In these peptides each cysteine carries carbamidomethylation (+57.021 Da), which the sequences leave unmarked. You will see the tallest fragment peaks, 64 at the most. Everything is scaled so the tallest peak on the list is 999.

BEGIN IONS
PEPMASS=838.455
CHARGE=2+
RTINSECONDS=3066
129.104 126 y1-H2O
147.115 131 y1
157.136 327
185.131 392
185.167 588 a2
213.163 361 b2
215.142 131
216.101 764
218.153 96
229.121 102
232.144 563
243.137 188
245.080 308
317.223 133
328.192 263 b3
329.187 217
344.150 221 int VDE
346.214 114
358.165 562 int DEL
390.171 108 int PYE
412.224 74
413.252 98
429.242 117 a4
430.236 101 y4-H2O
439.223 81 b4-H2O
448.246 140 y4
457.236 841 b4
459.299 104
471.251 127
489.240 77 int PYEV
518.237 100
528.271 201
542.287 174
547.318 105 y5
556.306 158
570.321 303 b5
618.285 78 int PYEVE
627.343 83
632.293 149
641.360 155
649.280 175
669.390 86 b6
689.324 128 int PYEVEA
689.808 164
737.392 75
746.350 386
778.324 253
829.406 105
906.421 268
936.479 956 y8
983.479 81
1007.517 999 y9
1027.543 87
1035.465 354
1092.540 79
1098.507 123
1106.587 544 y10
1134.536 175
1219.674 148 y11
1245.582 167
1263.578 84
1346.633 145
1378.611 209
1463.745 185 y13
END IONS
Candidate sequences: {"IVDELVAPYEVEATK": "firm, 99%"}
Modified residues: none
Formula: C76H122N16O26
Backbone bonds with an ion: 9 of 14
Source protein: Thioesterase (RAK27_02505, A0AAW9JLU3)
Organism: Carnobacterium maltaromaticum
Precursor neutral mass: 1674.895 Da
Order not shown by the fragments: I1-V2, P8-E10, E12-T14
Further peaks fit a co-eluting peptide: AIIDEVEKEMNGDGR/2 at m/z 838.42, with 185.131 (b2), 232.144 (y2), 518.237 (y5), 542.287 (b5), 641.360 (b6), 649.280 (y6), 778.324 (y7), 906.421 (y8), 1027.543 (b9), 1035.465 (y9), 1134.536 (y10), 1263.578 (y11), 1378.611 (y12)

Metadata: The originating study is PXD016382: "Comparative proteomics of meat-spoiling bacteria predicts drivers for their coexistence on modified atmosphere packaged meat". Recorded for this sample: material: bacterial cells; medium: meat simulation medium; time: exponential growth phase. The digestion used trypsin. Setup: Q Exactive HF-X, HCD.